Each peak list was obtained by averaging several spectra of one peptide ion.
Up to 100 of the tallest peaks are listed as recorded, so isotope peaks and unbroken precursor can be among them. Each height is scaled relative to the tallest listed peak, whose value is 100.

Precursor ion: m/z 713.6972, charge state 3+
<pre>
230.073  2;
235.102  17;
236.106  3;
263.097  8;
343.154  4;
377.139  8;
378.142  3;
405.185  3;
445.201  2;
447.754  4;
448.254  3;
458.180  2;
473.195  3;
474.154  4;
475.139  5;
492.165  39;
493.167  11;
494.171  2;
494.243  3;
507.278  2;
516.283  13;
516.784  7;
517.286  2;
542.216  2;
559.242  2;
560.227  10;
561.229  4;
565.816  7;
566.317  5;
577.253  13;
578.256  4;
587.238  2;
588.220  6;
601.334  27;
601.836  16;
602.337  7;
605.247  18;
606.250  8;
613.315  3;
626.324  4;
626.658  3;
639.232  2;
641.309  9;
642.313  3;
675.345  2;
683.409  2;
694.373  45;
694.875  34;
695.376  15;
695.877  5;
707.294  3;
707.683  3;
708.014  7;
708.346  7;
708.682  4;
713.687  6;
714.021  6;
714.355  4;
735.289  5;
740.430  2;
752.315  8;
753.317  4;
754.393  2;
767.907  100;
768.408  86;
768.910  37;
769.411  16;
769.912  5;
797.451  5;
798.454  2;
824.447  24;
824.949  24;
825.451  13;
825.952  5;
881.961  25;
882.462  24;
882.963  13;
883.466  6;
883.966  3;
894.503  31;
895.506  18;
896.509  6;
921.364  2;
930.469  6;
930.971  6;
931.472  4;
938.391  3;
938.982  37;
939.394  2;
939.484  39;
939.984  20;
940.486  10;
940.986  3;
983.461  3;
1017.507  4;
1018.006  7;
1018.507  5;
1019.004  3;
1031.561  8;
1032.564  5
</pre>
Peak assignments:
683.409,y6
740.430,y7
797.451,y8
894.503,y9
447.754,y9(2+)
1031.561,y10
516.283,y10(2+)
565.816,y11(2+)
601.334,y12(2+)
694.373,y13(2+)
767.907,y14(2+)
824.447,y15(2+)
881.961,y16(2+)
938.982,y17(2+)
626.324,y17(3+)
675.345,y18(3+)
263.097,b2
377.139,b3
492.165,b4
605.247,b5
752.315,b6
938.391,b7
930.469,y17-17(2+)
474.154,b4-18
475.139,b4-17
587.238,b5-18
588.220,b5-17
735.289,b6-17
921.364,b7-17
235.102,a2
577.253,a5
707.683,parent-18(3+)
708.014,parent-17(3+)
713.687,parent(3+)
230.073,internal ND
343.154,internal NDI
405.185,internal FWA
494.243,internal WAVH
236.106,a2 13C
378.142,b3 13C
448.254,y9(2+) 13C
493.167,b4 13C
494.171,b4 13C2
516.784,y10(2+) 13C
517.286,y10(2+) 13C2
566.317,y11(2+) 13C
578.256,a5 13C
601.836,y12(2+) 13C
602.337,y12(2+) 13C2
606.250,b5 13C
626.658,y17(3+) 13C
694.875,y13(2+) 13C
695.376,y13(2+) 13C2
695.877,y13(2+) 13C3
708.346,parent-17(3+) 13C
708.682,parent-17(3+) 13C2
714.021,parent(3+) 13C
714.355,parent(3+) 13C2
753.317,b6 13C
768.408,y14(2+) 13C
768.910,y14(2+) 13C2
769.411,y14(2+) 13C3
798.454,y8 13C
824.949,y15(2+) 13C
825.451,y15(2+) 13C2
825.952,y15(2+) 13C3
882.462,y16(2+) 13C
882.963,y16(2+) 13C2
883.466,y16(2+) 13C3
895.506,y9 13C
896.509,y9 13C2
930.971,y17-17(2+) 13C
931.472,y17-17(2+) 13C2
939.394,b7 13C
939.484,y17(2+) 13C
939.984,y17(2+) 13C2
940.486,y17(2+) 13C3
1032.564,y10 13C
Best candidate: DFNDIFWAVHPGGPAILNR (confidence 99%)
Matched intensity: 92%; Order taken from the database: P14-R19

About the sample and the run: The sample was prepared from Zea mays. Fragmentation method: CID.